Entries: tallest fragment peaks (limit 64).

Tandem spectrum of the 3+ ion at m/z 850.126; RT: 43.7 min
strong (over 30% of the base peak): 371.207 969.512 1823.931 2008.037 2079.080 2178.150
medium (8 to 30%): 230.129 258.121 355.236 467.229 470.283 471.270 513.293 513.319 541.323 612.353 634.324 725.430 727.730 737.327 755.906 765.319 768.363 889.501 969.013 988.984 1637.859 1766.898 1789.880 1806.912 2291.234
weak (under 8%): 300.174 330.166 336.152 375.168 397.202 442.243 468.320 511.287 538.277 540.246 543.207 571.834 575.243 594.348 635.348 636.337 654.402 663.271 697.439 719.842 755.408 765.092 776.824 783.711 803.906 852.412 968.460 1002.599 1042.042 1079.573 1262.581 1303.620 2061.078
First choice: AWLVAALGEQGANQHLAAISTALDK (0.90)
Bond coverage: 11 of 24
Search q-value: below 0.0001
Protein: Glucose-6-phosphate isomerase (pgi, B8GY92)
Ion assignments:
230.13	a2
258.12	b2
355.24	internal-LVAA
371.21	b3
470.28	b4
513.32	a5
541.32	b5
594.35	b6-H2O
612.35	b6
697.44	a7
725.43	b7
755.41	y15++
755.91	y15++ isotope
889.50	y9
969.01	y19++
969.51	y19++ isotope
1002.60	y10
1079.57	b11-NH3
1637.86	y16
1766.90	y17
1806.91	y18-NH3
1823.93	y18
2008.04	y20
2061.08	y21-H2O
2079.08	y21
2178.15	y22
2291.23	y23

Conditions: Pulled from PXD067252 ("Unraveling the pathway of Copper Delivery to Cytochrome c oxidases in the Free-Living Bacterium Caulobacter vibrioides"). Biological source: Caulobacter vibrioides NA1000. The sample: strain: NA1000; material: whole cells. Protease: trypsin. Measured on timsTOF Pro.